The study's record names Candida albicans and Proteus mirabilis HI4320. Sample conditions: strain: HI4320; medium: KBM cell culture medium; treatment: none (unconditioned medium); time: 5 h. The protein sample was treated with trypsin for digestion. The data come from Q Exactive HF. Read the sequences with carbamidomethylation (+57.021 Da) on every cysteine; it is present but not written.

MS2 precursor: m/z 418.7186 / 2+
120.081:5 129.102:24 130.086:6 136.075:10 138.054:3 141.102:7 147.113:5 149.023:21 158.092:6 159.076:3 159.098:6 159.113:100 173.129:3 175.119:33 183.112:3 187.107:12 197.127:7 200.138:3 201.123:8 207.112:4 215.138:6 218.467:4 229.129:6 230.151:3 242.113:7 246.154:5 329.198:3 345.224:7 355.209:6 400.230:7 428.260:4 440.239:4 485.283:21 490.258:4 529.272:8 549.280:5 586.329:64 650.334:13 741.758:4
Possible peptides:
- SVTGM[Oxidation]VAR (confidence 0.99)
Modifications: oxidation on M5 | Matched intensity: 62% | Bond coverage: 5 of 7 | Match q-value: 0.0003 | Protein: Phosphoribosylformylglycinamidine synthase (purL, B4EZW3) | Residues: 658-665 | Precursor neutral mass: 835.423 Da
Peak labels: 159.11 [a2], 586.33 [y6-CH4SO], 175.12 [y1], 485.28 [y5-CH4SO], 187.11 [b2], 201.12 [internal VT], 345.22 [y3], 158.09 [y1-NH3], 229.13 [y2-NH3], 246.15 [y2], 549.28 [y5], 428.26 [y4-CH4SO], 173.13 [internal VT-CO], 183.11 [internal VT-H2O], 159.08 [internal TG]